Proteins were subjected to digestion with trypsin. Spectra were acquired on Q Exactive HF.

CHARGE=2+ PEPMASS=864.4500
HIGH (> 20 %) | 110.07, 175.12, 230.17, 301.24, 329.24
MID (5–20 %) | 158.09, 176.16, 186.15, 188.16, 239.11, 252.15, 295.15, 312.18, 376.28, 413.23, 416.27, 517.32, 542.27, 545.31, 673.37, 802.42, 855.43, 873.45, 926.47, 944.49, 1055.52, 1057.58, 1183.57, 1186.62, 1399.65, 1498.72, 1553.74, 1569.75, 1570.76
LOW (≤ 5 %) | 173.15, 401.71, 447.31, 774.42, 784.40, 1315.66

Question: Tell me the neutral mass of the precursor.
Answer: Taking the proton mass 1.00728 off the m/z and then multiplying by 2 gives 1726.885 Da.

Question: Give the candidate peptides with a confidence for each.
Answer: [+229.1629]-VSEQEAALEETHR
Confidence in the match: fairly confident
Close rivals: none close

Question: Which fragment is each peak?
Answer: cleaved tag 230.17; y1 175.12; Imm-H 110.07; a1 301.24; b1 329.24; b7 944.49; b5 802.42; y12 1399.65; b6 873.45; b3 545.31; y3 413.23; y8 926.47; y4 542.27; b4 673.37; b2 416.27; b8 1057.58; y7 855.43; y10 1183.57; y2 312.18; y2-NH3 295.15; b9 1186.62; internal TH 239.11; a3 517.32; y1-NH3 158.09; y9 1055.52; b10 1315.66; a5 774.42; y6 784.40

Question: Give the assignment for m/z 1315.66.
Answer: Assignment for m/z 1315.66: b10, i.e. the first 10 residues (VSEQEAALEE), charge 1+.

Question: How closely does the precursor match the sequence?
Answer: The expected m/z is 864.4417, making the error +9.6 ppm.